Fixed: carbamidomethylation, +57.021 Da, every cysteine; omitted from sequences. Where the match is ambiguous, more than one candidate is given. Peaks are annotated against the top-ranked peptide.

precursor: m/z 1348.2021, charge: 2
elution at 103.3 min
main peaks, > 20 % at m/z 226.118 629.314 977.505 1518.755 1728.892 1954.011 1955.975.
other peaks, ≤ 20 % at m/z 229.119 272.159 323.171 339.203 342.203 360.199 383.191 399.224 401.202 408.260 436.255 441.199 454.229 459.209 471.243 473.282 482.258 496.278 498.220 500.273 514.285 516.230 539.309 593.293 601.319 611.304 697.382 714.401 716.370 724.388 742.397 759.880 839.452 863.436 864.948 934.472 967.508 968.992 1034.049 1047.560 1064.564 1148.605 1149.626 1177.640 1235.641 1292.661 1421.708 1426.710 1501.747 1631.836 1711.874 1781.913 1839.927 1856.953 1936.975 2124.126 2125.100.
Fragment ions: internal-PQ at 226.118, b(2) at 229.119, internal-TGL at 272.159, internal-PQP at 323.171, internal-LPQ at 339.203, b(3) at 342.203, y(4) at 360.199, internal-IETG at 401.202, internal-LPQP at 436.255, internal-DIET at 459.209, b(4) at 471.243, y(5) at 473.282, a(6) at 601.319, b(6)-H2O at 611.304, b(6) at 629.314, a(7) at 714.401, y(7) at 716.370, b(7)-H2O at 724.388, b(7) at 742.397, y(15)^2 at 759.880, b(8) at 839.452, y(8) at 863.436, y(17)^2 at 864.948, y(9) at 934.472, b(9) at 967.508, y(19)-NH3^2 at 968.992, y(19)^2 at 977.505, y(20)^2 at 1034.049, y(10) at 1047.560, b(10) at 1064.564, y(11) at 1148.605, b(11) at 1177.640, y(12) at 1235.641, y(13) at 1292.661, y(14) at 1421.708, y(15) at 1518.755, y(16) at 1631.836, y(17)-NH3 at 1711.874, y(17) at 1728.892, y(18)-NH3 at 1839.927, y(18) at 1856.953, y(19)-NH3 at 1936.975, y(19) at 1954.011, y(21) at 2124.126
Best candidate: IDIETGLPQPLPEGSTLAFNEIGGAR
Assignment confidence: 0.99
Modified residues: none
Molecular formula: C119H191N31O40
Precursor error: +1.2 ppm
Matched intensity: 84%
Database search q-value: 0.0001
From protein: Sulfate adenylyltransferase subunit 1 (cysN, A0A3G8M5G0)
Position in protein: 370-395
Stretches of unproven order: I1-D2, N20-E21, G23-R26

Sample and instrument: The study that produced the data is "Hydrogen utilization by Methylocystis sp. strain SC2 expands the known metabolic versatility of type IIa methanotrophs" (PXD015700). This one is from Methylocystis hydrogenophila. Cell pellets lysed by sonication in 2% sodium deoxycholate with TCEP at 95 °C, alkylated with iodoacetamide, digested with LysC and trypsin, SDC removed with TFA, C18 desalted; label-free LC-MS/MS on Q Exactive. Sample details: strain: SC2; material: cells. Cleaved with trypsin. The mass spectrometer used for acquisition was Q Exactive.